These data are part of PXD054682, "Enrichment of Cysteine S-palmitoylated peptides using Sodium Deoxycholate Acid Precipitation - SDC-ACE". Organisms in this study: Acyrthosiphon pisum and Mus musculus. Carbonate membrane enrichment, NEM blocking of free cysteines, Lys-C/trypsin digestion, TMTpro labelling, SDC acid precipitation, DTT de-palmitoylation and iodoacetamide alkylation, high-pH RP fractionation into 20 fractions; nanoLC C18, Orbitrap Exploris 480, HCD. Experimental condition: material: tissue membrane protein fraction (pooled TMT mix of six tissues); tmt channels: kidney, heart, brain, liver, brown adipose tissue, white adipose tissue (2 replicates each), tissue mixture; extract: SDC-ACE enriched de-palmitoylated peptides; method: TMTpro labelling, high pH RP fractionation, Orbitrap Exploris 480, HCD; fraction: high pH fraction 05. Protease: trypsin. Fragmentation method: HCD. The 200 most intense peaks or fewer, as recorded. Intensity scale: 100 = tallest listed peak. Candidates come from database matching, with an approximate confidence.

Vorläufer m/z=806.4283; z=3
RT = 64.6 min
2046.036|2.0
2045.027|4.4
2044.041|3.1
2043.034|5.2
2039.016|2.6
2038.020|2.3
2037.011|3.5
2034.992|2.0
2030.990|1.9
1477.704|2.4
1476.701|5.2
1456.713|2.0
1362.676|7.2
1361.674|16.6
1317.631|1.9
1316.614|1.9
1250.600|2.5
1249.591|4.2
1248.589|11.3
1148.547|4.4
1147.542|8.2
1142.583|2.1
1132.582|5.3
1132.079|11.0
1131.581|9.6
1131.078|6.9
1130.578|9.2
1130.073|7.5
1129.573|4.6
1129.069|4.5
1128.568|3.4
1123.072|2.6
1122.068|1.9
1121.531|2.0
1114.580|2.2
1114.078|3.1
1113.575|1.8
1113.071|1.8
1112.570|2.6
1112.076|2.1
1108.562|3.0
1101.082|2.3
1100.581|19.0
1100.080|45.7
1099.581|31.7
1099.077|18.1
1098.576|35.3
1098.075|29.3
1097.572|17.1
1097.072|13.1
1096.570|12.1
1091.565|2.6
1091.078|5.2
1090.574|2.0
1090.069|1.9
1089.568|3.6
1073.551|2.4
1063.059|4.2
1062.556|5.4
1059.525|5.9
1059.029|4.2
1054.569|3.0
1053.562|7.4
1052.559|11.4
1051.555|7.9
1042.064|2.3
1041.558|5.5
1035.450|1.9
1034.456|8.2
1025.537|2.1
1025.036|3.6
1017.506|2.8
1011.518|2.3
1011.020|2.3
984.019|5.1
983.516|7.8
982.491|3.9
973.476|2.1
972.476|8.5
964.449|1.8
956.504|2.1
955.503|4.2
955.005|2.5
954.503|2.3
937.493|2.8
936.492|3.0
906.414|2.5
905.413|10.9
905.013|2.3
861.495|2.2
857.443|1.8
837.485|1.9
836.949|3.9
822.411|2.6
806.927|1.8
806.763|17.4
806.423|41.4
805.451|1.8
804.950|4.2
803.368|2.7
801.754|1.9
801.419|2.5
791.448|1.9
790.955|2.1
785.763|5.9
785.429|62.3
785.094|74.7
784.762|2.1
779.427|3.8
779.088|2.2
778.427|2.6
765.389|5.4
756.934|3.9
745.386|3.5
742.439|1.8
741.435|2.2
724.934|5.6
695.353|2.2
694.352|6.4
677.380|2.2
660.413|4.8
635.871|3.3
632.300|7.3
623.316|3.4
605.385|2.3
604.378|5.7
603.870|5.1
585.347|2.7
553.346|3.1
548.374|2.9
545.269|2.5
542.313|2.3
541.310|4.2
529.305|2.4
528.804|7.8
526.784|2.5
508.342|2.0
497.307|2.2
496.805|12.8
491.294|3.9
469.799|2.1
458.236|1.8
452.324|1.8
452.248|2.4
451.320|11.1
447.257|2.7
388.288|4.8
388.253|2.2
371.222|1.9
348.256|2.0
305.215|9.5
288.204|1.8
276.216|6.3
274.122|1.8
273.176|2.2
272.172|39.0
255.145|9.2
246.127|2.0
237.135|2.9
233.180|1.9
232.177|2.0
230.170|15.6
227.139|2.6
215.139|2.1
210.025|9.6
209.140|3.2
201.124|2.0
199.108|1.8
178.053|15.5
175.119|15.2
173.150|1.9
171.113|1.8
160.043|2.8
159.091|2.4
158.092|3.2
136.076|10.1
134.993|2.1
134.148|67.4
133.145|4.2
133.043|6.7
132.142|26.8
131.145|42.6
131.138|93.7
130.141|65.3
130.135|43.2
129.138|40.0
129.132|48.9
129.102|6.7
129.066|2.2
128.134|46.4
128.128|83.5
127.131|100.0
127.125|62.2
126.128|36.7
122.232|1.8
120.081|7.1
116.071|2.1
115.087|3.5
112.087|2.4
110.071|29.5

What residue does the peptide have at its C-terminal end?
Arginine [R].

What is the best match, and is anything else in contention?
{"(tmtpro)-M(ox)GK(tmtpro)DITLEC(cam)ISSGEPR": "secure"}

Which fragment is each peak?
175.119,y1
272.172,y2
458.236,y4
545.269,y5
632.300,y6
745.386,y7
905.413,y8
1034.456,y9
1147.542,y10
1248.589,y11
1361.674,y12
1476.701,y13
983.516,y15^2
452.248,b1
528.804,b4^2
585.347,b5^2
635.871,b6^2
756.934,b8^2
836.949,b9^2
1073.551,b14^2
158.092,y1-NH3
255.145,y2-NH3
785.094,precursor-CH4SO^3
806.423,precursor^3
112.087,imm. R-NH3
133.043,imm. C(cam)
305.215,cleaved tag
126.128,reporter
127.125,reporter
127.131,reporter
128.128,reporter
128.134,reporter
129.132,reporter
129.138,reporter
130.135,reporter
130.141,reporter
131.138,reporter
131.145,reporter
132.142,reporter
133.145,reporter
134.148,reporter
273.176,y2 M+1
529.305,b4^2 M+1
785.429,precursor-CH4SO^3 M+1
785.763,precursor-CH4SO^3 M+2
806.763,precursor^3 M+1
906.414,y8 M+1
984.019,y15^2 M+1
1148.547,y10 M+1
1249.591,y11 M+1
1250.600,y11 M+2
1362.676,y12 M+1
1477.704,y13 M+1
Further peaks fit a co-eluting peptide: (tmtpro)-WLHC(cam)MTDDPPTTNPPTAR, 3+, precursor 805.39. Ions: y5 541.310, b2 604.378, b3 741.435, y8 857.443, y9 954.503, y10 1051.555